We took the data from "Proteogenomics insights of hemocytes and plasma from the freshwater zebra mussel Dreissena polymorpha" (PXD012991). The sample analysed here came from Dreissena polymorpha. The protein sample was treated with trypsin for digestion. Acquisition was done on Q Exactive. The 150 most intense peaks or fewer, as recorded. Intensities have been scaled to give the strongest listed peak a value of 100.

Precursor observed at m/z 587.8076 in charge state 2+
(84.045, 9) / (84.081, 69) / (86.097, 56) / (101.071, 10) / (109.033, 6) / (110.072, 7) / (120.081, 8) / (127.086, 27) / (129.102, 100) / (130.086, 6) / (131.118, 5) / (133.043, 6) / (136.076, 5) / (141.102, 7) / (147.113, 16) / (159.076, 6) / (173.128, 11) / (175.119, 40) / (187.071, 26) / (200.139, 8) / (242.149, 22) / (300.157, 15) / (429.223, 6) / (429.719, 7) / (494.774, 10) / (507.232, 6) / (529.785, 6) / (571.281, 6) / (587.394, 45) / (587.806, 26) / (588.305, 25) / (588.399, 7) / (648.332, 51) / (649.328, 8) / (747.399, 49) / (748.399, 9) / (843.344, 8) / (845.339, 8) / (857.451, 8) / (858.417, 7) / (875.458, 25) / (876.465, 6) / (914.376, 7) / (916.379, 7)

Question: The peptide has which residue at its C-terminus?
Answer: Arginine (R)

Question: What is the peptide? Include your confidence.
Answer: GELQVSEKER, high

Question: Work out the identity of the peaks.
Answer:
175.12 → y1
648.33 → y5
747.40 → y6
875.46 → y7
494.77 → y8++
187.07 → b2
300.16 → b3
857.45 → y7-H2O
429.22 → y7-H2O++
429.72 → y7-NH3++
159.08 → a2
587.81 → p++
242.15 → int(LQ)
84.05 → imm. E-H2O
84.08 → imm. K-NH3
86.10 → imm. L/I
101.07 → imm. Q
588.31 → p++ 13C
748.40 → y6 13C
876.47 → y7 13C

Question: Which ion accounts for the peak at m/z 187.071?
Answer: The peak at m/z 187.071 belongs to b2, i.e. the first 2 residues (GE), charge 1+.

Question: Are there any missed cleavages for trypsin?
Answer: 1 left uncut: after K8.

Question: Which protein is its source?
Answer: Ribosome maturation protein SBDS (DPMN_012932, A0A9D4N7Y9), residues 93 to 102.

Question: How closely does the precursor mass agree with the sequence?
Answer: m/z (calc) = 587.8068; error = +1.4 ppm.